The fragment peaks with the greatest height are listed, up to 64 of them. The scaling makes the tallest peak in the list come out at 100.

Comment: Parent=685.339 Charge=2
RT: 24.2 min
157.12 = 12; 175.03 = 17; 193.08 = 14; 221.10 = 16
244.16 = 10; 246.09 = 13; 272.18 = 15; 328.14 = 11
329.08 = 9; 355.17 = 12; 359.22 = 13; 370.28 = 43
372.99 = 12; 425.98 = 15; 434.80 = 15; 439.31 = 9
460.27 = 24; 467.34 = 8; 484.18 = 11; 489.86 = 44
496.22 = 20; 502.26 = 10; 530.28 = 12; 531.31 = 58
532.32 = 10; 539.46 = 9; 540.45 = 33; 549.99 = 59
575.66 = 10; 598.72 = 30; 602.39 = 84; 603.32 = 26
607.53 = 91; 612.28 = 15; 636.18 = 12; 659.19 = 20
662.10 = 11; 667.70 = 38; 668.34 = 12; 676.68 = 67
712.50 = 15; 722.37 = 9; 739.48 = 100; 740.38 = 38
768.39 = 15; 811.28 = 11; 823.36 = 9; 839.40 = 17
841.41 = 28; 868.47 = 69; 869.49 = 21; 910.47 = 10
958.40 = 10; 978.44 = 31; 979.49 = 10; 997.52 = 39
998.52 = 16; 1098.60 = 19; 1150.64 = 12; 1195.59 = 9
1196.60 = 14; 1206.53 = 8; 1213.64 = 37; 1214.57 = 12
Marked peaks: 175.03 -> y1 +R | 246.09 -> y2 +A | 359.22 -> y3 +I | 460.27 -> y4 +T | 531.31 -> y5 +A | 602.39 -> y6 +A | 739.48 -> y7 +H | 370.28 -> y7^2 | 868.47 -> y8 +E | 434.80 -> y8^2 | 997.52 -> y9 +E | 1098.60 -> y10 +T | 549.99 -> y10^2 | 1213.64 -> y11 +D | 607.53 -> y11^2 | 157.12 -> b2 +GV | 272.18 -> b3 +D | 502.26 -> b5 +TE | 768.39 -> b7 +EH | 839.40 -> b8 +A | 910.47 -> b9 +A | 1195.59 -> b12 +TIA | 722.37 -> y7-17 | 1196.60 -> y11-17 | 355.17 -> b4-18 | 484.18 -> b5-18 | 244.16 -> a3 | 676.68 -> precursor-18^2 | 532.32 -> y5 iso1 | 603.32 -> y6 iso1 | 740.38 -> y7 iso1 | 869.49 -> y8 iso1 | 998.52 -> y9 iso1 | 1214.57 -> y11 iso1
Likeliest peptide: GVDTEEHAATIAR [confident]
Molecular formula: C56H92N18O22
Cleavages seen: 11 of 12
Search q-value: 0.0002
Precursor neutral mass: 1368.663 Da

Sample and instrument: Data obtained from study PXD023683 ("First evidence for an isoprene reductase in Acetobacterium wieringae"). The protease used was trypsin. How were the spectra acquired? On Orbitrap Fusion Lumos, using HCD. MS2 resolution: low (0.5 m/z tolerance).